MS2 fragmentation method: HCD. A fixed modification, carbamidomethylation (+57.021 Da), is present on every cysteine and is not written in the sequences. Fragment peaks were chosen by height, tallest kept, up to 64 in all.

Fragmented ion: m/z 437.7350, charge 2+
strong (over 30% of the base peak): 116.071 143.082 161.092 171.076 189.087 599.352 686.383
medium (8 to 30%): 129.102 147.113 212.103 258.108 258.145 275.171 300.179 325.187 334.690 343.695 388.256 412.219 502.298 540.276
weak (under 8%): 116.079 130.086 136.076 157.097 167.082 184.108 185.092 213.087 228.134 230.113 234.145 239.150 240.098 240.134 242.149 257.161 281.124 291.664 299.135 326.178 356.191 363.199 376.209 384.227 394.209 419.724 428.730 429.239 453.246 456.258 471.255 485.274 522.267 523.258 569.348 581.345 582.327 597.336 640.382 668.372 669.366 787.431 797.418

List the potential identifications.
STSPNLQK - very strong, 99%

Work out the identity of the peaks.
y1-H2O at 129.102 | y1-NH3 at 130.086 | y1 at 147.113 | int. SP-CO at 157.097 | a2 at 161.092 | int. SP-H2O at 167.082 | b2-H2O at 171.076 | int. PN-CO at 184.108 | int. SP at 185.092 | b2 at 189.087 | int. PN at 212.103 | int. NL at 228.134 | int. LQ at 242.149 | y2-H2O at 257.161 | b3-H2O at 258.108 | y2-NH3 at 258.145 | y2 at 275.171 | int. SPN-H2O at 281.124 | y5-NH3^2+ at 291.664 | int. SPN at 299.135 | y5^2+ at 300.179 | int. PNL at 325.187 | y6-H2O^2+ at 334.690 | y6^2+ at 343.695 | int. NLQ at 356.191 | y3 at 388.256 | int. SPNL at 412.219 | prec-H2O^2+ at 428.730 | int. PNLQ at 453.246 | y4-NH3 at 485.274 | y4 at 502.298 | y5-NH3 at 582.327 | y5 at 599.352 | y6-H2O at 668.372 | y6 at 686.383 | y7 at 787.431